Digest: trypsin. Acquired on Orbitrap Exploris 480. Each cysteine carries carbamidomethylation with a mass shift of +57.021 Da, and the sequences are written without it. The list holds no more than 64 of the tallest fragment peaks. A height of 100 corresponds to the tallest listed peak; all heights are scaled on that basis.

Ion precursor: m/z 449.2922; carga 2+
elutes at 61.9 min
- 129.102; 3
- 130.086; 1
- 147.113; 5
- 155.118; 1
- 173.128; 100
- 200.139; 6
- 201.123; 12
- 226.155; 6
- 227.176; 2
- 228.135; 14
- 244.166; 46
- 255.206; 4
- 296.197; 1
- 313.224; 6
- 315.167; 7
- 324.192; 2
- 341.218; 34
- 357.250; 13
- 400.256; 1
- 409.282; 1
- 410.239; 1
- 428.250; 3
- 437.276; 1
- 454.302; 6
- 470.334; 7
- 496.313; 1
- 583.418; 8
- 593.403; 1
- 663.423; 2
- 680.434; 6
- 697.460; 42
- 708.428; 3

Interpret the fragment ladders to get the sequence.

The precursor at m/z 449.2922, charge 2+, has a neutral mass of 896.570 Da.

With water plus a proton (19.018) as the starting point, the y ladder from the C-terminus reads:
y1 147.113: +128.095 = K
y2 244.166: +97.053 = P
y3 357.250: +113.084 = L/I
y4 470.334: +113.084 = L/I
y5 583.418: +113.084 = L/I
y6 697.460: +114.042 = N
MH+ exceeds the last y ion by 200.12, corresponding to maybe L/I + S, or T + V; order not shown

Stepping through the b ions from the N-terminus, beginning from a proton (1.007):
b2 201.123: +200.116 = maybe L/I + S, or T + V; order not shown
b3 315.167: +114.044 = N
b4 428.250: +113.083 = L/I

That gives {200.116}NLLLPK; these steps do not settle the rest. Any L could be I.

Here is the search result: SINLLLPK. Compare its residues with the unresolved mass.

200.116 = SI (calculated 200.116)
Calculated mass 896.570 Da; observed 896.570 Da.

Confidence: 0.99
Ion assignments: a2 at 173.128 | y2 at 244.166 | y6 at 697.460 | int INL at 341.218 | int IN at 228.135 | y3 at 357.250 | b2 at 201.123 | y5 at 583.418 | y4 at 470.334 | b3 at 315.167 | int INLL at 454.302 | y6-NH3 at 680.434 | y2-H2O at 226.155 | int IN-CO at 200.139 | y1 at 147.113 | y1-H2O at 129.102 | b4 at 428.250 | int LL at 227.176 | y1-NH3 at 130.086 | b4-H2O at 410.239 | a4 at 400.256